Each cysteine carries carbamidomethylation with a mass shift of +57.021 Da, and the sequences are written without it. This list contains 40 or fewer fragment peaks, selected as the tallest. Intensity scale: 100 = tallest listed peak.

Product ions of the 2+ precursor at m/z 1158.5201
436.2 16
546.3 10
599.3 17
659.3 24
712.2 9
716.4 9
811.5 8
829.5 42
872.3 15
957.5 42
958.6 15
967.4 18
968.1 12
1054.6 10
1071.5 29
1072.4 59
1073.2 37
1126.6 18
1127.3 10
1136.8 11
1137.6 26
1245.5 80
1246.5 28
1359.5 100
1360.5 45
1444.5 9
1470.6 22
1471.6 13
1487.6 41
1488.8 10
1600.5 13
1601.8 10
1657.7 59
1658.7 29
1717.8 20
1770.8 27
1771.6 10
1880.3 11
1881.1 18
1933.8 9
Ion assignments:
y3	436.2
b5	546.3
y4	599.3
b6	659.3
y5	712.2
b7	716.4
b8-H2O	811.5
b8	829.5
y6	872.3
b9	957.5
b9 13C	958.6
y15++	967.4
b10-NH3	1054.6
b10	1071.5
y17++	1072.4
y9	1245.5
y9 13C	1246.5
y10	1359.5
y10 13C	1360.5
b13	1444.5
y11-NH3	1470.6
y11-NH3 13C	1471.6
y11	1487.6
y11 13C	1488.8
y13	1657.7
y13 13C	1658.7
b15	1717.8
y14	1770.8
y14 13C	1771.6
y15	1933.8
Suggested sequence: GDPIYLGIQNPEM[Oxidation]CLYCEK
Confidence in the match: likely
Next best: GDPIYLGIQNP[Oxidation]EMCLYCEK (long shot)
Localization is not certain.
Source protein: Interleukin-36 gamma (IL36G, Q9NZH8)
Location: 72-90

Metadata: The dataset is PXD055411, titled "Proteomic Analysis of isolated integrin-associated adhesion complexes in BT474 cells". Sample species: Homo sapiens. Conditions of this sample: strain: BT474; material: isolated integrin-associated adhesion complexes. Instrument = LTQ FT. Fragments were measured at unit resolution, so match them within 0.5 m/z.